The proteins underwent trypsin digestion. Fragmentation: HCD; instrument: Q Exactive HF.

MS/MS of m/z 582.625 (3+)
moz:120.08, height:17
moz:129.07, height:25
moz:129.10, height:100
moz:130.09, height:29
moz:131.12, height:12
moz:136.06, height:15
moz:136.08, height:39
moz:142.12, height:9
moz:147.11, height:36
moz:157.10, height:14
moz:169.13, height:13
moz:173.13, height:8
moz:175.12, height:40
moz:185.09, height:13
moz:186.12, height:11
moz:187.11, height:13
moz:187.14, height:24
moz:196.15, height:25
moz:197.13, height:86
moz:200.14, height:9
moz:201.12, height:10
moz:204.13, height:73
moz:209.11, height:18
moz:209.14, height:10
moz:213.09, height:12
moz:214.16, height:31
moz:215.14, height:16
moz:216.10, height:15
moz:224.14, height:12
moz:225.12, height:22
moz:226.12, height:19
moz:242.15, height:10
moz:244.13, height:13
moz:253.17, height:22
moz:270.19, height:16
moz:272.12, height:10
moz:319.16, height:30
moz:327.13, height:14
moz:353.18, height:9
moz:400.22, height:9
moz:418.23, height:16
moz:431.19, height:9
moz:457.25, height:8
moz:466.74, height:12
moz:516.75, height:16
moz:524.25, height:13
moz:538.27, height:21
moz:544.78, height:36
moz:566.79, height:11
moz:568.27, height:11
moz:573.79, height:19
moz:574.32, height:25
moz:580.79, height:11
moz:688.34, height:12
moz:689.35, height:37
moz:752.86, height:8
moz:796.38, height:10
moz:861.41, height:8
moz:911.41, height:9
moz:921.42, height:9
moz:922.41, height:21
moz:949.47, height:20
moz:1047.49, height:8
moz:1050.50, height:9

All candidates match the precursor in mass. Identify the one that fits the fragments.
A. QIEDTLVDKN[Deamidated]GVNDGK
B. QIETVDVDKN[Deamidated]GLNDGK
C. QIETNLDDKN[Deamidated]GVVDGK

Option C. Ion matches (b and y): 6 for A, 6 for B and 13 for C.

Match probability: 99%
Ion assignments: 129.10 = y1-H2O, 130.09 = y1-NH3, 147.11 = y1, 186.12 = y2-H2O, 187.11 = y2-NH3, 204.13 = y2, 214.16 = a2, 224.14 = b2-H2O, 225.12 = b2-NH3, 242.15 = b2, 272.12 = internal N[Deamidated]GV, 319.16 = y3, 353.18 = b3-H2O, 400.22 = y4-H2O, 418.23 = y4, 466.74 = y9 2+, 524.25 = y10 2+, 568.27 = b5-H2O, 574.32 = y6, 580.79 = y11 2+, 688.34 = y13 2+, 689.35 = y7, 752.86 = y14 2+, 796.38 = b7-H2O, 911.41 = b8-H2O, 1047.49 = y10